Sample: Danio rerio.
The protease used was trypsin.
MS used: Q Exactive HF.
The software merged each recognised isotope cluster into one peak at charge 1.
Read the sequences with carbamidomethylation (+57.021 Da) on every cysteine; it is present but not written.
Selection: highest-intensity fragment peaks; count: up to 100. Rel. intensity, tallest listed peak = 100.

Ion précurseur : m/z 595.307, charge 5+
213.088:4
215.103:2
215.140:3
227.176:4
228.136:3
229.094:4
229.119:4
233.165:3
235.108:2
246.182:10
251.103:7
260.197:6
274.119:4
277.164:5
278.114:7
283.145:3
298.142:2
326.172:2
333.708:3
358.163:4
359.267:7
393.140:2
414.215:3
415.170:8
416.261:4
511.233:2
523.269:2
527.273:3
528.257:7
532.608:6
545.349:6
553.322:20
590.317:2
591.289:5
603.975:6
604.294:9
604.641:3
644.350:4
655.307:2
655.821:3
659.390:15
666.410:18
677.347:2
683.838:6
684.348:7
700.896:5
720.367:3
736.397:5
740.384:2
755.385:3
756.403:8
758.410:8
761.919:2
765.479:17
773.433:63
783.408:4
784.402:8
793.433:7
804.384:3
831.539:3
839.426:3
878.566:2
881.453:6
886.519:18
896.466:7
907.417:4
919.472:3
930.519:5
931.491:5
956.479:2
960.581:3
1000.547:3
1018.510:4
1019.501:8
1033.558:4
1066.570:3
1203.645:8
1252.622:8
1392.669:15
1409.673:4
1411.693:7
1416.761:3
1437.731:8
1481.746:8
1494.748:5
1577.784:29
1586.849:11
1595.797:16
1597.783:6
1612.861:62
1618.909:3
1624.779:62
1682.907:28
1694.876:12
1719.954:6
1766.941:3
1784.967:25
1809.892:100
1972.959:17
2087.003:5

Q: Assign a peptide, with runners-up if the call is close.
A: {"GKPEAHFSLVHYAGTVDYNINNWLVK": "confident"}

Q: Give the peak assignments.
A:
246.182	y2
359.267	y3
545.349	y4
659.390	y5
773.433	y6
886.519	y7
1000.547	y8
1066.570	b10
1203.645	b11
1437.731	b13
1494.748	b14
1595.797	b15
532.608	b15+++
1694.876	b16
1809.892	b17
603.975	b17+++
1972.959	b18
2087.003	b19
756.403	y6-NH3
1577.784	b15-H2O
839.426	b16-NH3++
298.142	int(PEA)
393.140	int(DYN)
414.215	int(NWL)
415.170	int(NNW)
528.257	int(INNW)

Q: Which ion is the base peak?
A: For m/z 1809.892, the assignment is b17: the first 17 residues (GKPEAHFSLVHYAGTVD), charge 1+.

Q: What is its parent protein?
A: Myosin-7 (LOC100329748, A0AC58ISS6), residues 570 to 595 (shared; other genes: 3).

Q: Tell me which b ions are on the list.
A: b10, b11, b13, b14, b15, b16, b17, b18 and b19.

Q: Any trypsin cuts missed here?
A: Count: 0.